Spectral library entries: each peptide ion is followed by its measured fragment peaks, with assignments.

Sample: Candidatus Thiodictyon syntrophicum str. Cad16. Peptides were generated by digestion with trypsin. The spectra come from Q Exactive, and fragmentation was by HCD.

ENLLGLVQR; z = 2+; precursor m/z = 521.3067
120.081 (8)
120.919 (3)
124.931 (3)
132.880 (4)
135.066 (3)
135.127 (3)
136.791 (3)
137.925 (3)
142.760 (3)
144.856 (3)
156.077 (26)
159.092 (38)
161.092 (5)
162.361 (4)
163.355 (3)
167.055 (7)
171.575 (3)
175.119 (10) y1
189.579 (4)
192.542 (4)
199.071 (4)
199.180 (8)
211.253 (4)
213.033 (31)
226.082 (11) b2-H2O
244.092 (20) b2
258.160 (9)
269.160 (7)
278.915 (4)
294.143 (4)
299.061 (34)
301.059 (23)
307.826 (5)
309.180 (8)
311.169 (10)
339.166 (21) b3-H2O
357.156 (7)
357.176 (7) b3
375.165 (8)
375.420 (5)
392.996 (5)
393.426 (6)
400.659 (5)
402.245 (12) y3
407.228 (6)
434.736 (4)
435.741 (5)
454.241 (11)
515.329 (7) y4
567.324 (24)
572.351 (100) y5
573.068 (6)
631.038 (5)
666.392 (11)
685.438 (54) y6
798.521 (9) y7
856.723 (6)
1076.414 (6)
Estimated confidence: 99%

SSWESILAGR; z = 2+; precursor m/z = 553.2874
120.081 (3)
121.491 (2)
129.066 (5) AG internal
129.102 (3)
130.065 (5)
133.423 (2)
147.076 (5) a2
148.896 (3)
159.092 (91) W immonium
170.060 (10)
173.129 (9) SI-CO internal
174.087 (3)
175.072 (4) b2
175.120 (7) y1
187.087 (16)
201.124 (5) SI internal
204.442 (3)
232.140 (5) y2
245.657 (3)
246.122 (6) SW-CO internal
274.118 (4) SW internal
297.462 (4)
299.103 (5)
303.178 (19) y3
316.130 (7) WE internal
323.626 (4)
327.153 (4)
343.141 (28) b3-H2O
361.151 (6) b3
385.792 (4)
403.163 (7) SWE internal
416.263 (50) y4
457.742 (17) y8-NH3++
465.795 (4)
472.186 (5) b4-H2O
526.324 (5)
529.346 (20) y5
538.708 (4)
616.378 (100) y6
727.410 (19) y7-H2O
745.421 (72) y7
891.608 (5)
931.501 (17) y8
Estimated confidence: 99%

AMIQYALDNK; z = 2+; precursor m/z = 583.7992
120.081 (7)
122.962 (6)
127.086 (57)
129.102 (9) y1-H2O
131.117 (6)
134.932 (9)
137.231 (7)
158.271 (8)
166.196 (9)
175.090 (78) a2
175.119 (11)
185.455 (9)
203.077 (7)
203.085 (93) b2
217.137 (11)
230.077 (42) DN internal
242.149 (42) IQ internal
244.128 (9) y2-NH3
244.313 (8)
261.155 (49) y2
264.134 (10) QY-CO internal
292.128 (12) QY internal
309.148 (11)
370.259 (11)
374.991 (10)
376.182 (17) y3
385.255 (68)
463.217 (12) YALD internal
465.080 (12)
489.267 (23) y4
560.303 (51) y5
676.378 (64)
723.365 (100) y6
790.421 (22)
833.415 (15) y7-H2O
834.404 (49) y7-NH3
851.425 (43) y7
852.753 (16)
937.486 (15)
964.515 (17) y8
Estimated confidence: 99%

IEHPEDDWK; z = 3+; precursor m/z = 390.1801
120.081 (9)
123.117 (6)
129.103 (28) y1-H2O
129.107 (3)
130.066 (8)
130.087 (25) y1-NH3
132.081 (3)
136.076 (26)
137.991 (3)
141.103 (3)
142.736 (2)
147.113 (36) y1
148.088 (3)
149.024 (85)
156.077 (18)
157.134 (24)
159.092 (36) W immonium
166.062 (8)
167.034 (9)
167.055 (3)
170.061 (7)
171.150 (3)
175.119 (3)
176.082 (24)
178.135 (3)
185.092 (4)
186.209 (3)
194.093 (5)
197.129 (3)
199.108 (9)
204.078 (6)
215.139 (5) a2
221.104 (58)
223.064 (5)
227.103 (14)
239.114 (16)
249.099 (100)
249.161 (3)
250.083 (16)
267.109 (82)
270.160 (5)
288.172 (23)
298.155 (6)
299.063 (4)
316.166 (19) y2-NH3
333.193 (77) y2
342.130 (24) PED internal
346.150 (5)
348.874 (4)
350.460 (4)
351.203 (5)
371.207 (5)
371.246 (6)
380.194 (18) b3
395.175 (14) y6++
448.220 (5) y3
457.157 (85) PEDD internal
466.234 (5)
482.916 (4)
563.247 (8) y4
573.748 (5)
578.270 (7)
594.290 (9)
615.242 (20)
643.236 (18) PEDDW internal
674.278 (6) y5-H2O
692.291 (17) y5
705.251 (19)
723.263 (6)
789.345 (86) y6
Estimated confidence: 99%